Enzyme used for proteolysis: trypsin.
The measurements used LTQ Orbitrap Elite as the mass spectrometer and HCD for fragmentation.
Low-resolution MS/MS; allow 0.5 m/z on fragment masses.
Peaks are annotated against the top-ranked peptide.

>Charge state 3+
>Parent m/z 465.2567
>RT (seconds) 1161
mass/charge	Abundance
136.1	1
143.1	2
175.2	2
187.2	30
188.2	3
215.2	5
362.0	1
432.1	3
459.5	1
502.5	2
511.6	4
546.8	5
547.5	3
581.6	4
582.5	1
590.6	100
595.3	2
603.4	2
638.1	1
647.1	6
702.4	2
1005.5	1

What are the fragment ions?
175.2 -> y1 +R, 603.4 -> y6, 702.4 -> y7 +V, 511.6 -> y9^2+ +YR, 546.8 -> y10^2+ +A, 590.6 -> y11^2+ +S, 647.1 -> y12^2+ +L, 215.2 -> b2 +TL, 581.6 -> y11-H2O^2+, 187.2 -> a2

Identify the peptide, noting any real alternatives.
- TLSAYRVTGNGVR | 99%